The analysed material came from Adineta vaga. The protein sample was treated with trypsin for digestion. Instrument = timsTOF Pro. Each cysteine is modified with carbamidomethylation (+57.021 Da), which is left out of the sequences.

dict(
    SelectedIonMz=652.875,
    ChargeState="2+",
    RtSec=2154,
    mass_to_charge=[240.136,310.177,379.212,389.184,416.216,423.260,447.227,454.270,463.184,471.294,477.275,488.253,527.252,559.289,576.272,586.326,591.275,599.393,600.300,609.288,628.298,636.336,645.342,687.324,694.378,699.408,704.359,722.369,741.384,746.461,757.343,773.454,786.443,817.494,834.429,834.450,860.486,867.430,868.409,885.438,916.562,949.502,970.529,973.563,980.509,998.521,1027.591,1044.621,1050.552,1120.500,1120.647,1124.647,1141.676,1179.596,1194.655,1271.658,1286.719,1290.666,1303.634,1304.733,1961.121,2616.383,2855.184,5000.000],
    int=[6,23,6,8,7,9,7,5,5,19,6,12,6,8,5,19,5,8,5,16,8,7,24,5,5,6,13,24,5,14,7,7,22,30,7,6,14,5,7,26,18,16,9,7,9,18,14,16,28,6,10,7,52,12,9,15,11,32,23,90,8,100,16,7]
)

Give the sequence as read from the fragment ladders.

The precursor is at m/z 652.875, its charge is 2+, and its neutral mass is 1303.735 Da.

y fragments, read from the C-terminus, starting with one water and one proton (19.018):
y ion 471.294: +452.276 = a gap that this step does not resolve
y ion 599.393: +128.099 = K
y ion 746.461: +147.068 = F
y ion 817.494: +71.033 = A
y ion 916.562: +99.068 = V
y ion 1044.621: +128.059 = Q
y ion 1141.676: +97.055 = P
Whole peptide (MH+) minus the last y ion: 163.07 = Y

We read the b series from the N-terminus, starting from a proton (1.007):
b ion 389.184: +388.177 = a gap that this step does not resolve
b ion 488.253: +99.069 = V
b ion 559.289: +71.036 = A
b ion 834.450: +275.161 = a gap consistent with F + K
MH+ minus water minus the last b ion: 452.28 = a gap that this step does not resolve

Together the steps give YPQVAFK[gap 452.276], with each open stretch written as its mass.

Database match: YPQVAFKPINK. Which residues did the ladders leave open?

452.276 = PINK (calculated 452.275)
Whole peptide: calculated 1303.729 Da, measured 1303.735.

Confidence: near certain
What each peak is: y4 = 471.294, y5 = 599.393, y6 = 746.461, y7 = 817.494, y8 = 916.562, y9 = 1044.621, y10 = 1141.676, b3 = 389.184, b4 = 488.253, b5 = 559.289, b7 = 834.450, y4-NH3 = 454.270, y9-NH3 = 1027.591, y10-NH3 = 1124.647, precursor = 1304.733